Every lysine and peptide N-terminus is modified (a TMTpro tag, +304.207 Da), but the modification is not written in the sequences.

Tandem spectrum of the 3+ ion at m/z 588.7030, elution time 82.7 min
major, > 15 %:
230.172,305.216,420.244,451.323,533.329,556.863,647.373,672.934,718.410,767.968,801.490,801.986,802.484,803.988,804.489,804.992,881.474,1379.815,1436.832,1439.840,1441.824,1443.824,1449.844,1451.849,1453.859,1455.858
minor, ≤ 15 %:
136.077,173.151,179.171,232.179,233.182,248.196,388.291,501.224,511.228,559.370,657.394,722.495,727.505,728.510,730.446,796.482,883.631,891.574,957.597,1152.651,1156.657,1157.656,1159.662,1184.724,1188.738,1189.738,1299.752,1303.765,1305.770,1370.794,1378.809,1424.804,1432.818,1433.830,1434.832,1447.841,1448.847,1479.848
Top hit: DLNAYKK (0.99)
Elemental formula: C62[13C]21H137N13[15N]6O21
Mass error: +6.2 ppm
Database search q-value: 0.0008
Protein: Sorting nexin-30 (Snx30, Q8CE50)
Residues: 207-213
Organism: Mus musculus
Precursor neutral mass: 1763.087 Da
Order taken from the database: none
Identified fragments:
b1: 420.244
y1: 451.323
intact tag: 305.216
b4: 718.410
b3: 647.373
b5: 881.474
y6(2+): 672.934
b2: 533.329
imm Y: 136.077
b6(2+): 657.394
y2: 883.631
y4(2+): 559.370

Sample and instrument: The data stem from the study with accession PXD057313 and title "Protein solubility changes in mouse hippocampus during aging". Source species: Mus musculus. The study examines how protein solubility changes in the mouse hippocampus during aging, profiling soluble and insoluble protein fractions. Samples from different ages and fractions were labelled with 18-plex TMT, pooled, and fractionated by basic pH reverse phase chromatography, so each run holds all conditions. Experimental condition: run type: fraction series; material: hippocampus; fraction: 11. The sample was digested using trypsin. The fragmentation method was HCD, and the measurements were made on Orbitrap Exploris 480.